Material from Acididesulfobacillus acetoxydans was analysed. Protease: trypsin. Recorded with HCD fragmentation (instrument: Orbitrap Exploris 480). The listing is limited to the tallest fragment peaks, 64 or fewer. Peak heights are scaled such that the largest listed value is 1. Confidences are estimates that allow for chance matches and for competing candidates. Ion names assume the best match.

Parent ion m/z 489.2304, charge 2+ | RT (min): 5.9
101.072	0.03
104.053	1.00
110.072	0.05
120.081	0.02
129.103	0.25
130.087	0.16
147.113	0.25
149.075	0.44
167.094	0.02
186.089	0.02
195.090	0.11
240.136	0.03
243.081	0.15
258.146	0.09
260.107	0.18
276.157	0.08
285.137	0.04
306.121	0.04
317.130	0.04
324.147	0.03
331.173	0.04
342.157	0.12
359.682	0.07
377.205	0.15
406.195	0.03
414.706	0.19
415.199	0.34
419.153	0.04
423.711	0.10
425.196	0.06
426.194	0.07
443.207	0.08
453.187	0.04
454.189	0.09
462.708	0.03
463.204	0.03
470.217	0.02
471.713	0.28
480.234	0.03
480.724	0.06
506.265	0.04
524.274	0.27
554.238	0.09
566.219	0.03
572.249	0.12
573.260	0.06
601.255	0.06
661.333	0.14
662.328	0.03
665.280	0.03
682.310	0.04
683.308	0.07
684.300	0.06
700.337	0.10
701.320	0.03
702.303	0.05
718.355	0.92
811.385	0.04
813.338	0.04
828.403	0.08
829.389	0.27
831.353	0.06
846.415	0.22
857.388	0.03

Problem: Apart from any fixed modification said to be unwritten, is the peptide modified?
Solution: The answer is no.

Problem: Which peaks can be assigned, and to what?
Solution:
- 101.072: Imm-Q
- 104.053: Imm-M
- 110.072: Imm-H
- 120.081: Imm-F
- 129.103: y1-18
- 130.087: y1-17
- 147.113: y1
- 167.094: internal-GH-28
- 186.089: internal-QG
- 195.090: internal-GH
- 243.081: b2-17
- 258.146: y2-18
- 260.107: b2
- 276.157: y2
- 285.137: internal-HF
- 317.130: b3
- 331.173: y5^2+
- 342.157: internal-GHF
- 359.682: y6^2+
- 377.205: y3
- 414.706: y7-18^2+
- 415.199: y7-17^2+
- 423.711: y7^2+
- 426.194: a4
- 443.207: internal-GHFT
- 454.189: b4
- 470.217: internal-QGHF
- 506.265: y4-18
- 524.274: y4
- 573.260: a5
- 601.255: b5
- 661.333: y5
- 684.300: b6-18
- 702.303: b6
- 718.355: y6
- 813.338: b7-18
- 828.403: y7-18
- 829.389: y7-17
- 831.353: b7
- 846.415: y7

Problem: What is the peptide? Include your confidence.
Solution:
#1 MQGHFTEK, probability 99%

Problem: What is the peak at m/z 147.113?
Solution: m/z 147.113 is y1: the last residue (K), charge 1+.

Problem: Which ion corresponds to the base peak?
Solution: m/z 104.053 is due to Imm-M, that is, the immonium ion of methionine.

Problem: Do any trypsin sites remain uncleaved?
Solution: No, none.

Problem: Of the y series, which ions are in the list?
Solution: y1, y2, y3, y4, y5, y6 and y7.